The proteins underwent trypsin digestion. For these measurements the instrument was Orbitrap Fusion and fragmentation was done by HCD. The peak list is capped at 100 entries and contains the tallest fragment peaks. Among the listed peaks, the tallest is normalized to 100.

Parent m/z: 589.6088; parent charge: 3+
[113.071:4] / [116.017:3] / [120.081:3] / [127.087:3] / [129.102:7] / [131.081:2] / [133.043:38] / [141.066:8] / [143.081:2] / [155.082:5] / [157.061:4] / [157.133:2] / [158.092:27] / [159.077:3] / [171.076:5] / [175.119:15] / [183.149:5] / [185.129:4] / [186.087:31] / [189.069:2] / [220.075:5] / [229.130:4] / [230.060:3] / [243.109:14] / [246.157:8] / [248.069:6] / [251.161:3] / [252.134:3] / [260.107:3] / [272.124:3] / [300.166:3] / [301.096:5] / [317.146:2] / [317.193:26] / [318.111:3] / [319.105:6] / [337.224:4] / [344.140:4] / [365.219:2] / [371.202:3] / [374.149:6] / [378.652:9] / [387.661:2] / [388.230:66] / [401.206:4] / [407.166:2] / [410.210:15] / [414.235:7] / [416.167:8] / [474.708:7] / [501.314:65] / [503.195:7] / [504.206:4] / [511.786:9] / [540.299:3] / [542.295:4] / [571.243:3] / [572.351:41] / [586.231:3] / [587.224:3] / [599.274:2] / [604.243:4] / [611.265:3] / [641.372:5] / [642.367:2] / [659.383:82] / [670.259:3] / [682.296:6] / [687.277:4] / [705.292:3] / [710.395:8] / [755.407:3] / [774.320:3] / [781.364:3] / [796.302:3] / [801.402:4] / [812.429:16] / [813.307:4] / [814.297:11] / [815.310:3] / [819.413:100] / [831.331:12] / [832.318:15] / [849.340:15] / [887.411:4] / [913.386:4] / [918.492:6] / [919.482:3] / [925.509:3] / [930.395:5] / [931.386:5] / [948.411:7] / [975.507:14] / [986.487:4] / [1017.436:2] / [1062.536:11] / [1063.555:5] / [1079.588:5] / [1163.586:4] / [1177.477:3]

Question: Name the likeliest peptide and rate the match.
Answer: NAGMETTSGVC(+57.02)SALAAAR
Confidence in the match: high

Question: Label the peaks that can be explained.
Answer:
- y8, 819.413
- y7, 659.383
- y4, 388.230
- y5, 501.314
- y6, 572.351
- Imm-C(cam), 133.043
- b2, 186.087
- a2, 158.092
- y3, 317.193
- y1, 175.119
- b9, 849.340
- b9-NH3, 832.318
- y8^2+, 410.210
- b3, 243.109
- y10, 975.507
- b9-H2O, 831.331
- y11, 1062.536
- y2, 246.157
- SA-H2O internal, 141.066
- b10, 948.411
- b5, 503.195
- b4, 374.149
- y9, 918.492
- C(+57.02)S internal, 248.069
- C(+57.02)SA internal, 319.105
- C(+57.02)SA-H2O internal, 301.096
- b10-H2O, 930.395
- y7-H2O, 641.372
- C(+57.02)S-CO internal, 220.075
- b10-NH3, 931.386
- b6, 604.243
- y8-H2O^2+, 401.206
- b7-H2O, 687.277
- y12, 1163.586
- AL internal, 185.129
- y8-H2O, 801.402
- y2-NH3, 229.130
- y3-NH3, 300.166
- y5^2+, 251.161
- b6-H2O, 586.231
- y4-NH3, 371.202
- SA internal, 159.077
- b7, 705.292
- GME internal, 318.111
- VC(+57.02) internal, 260.107
- C(+57.02)S-H2O internal, 230.060
- SA-CO internal, 131.081
- AL-CO internal, 157.133
- AA internal, 143.081
- GM internal, 189.069

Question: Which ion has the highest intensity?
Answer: Ion y8 is the peak at m/z 819.413: the last 8 residues (CSALAAAR), charge 1+.

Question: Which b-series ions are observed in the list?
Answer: b2, b3, b4, b5, b6, b7, b9 and b10.

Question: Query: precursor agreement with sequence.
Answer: Error -2.3 ppm vs. calculated m/z 589.6102.

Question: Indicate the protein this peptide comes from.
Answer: Monocyte differentiation antigen CD14 (Cd14, Q63691), residues 233 to 250.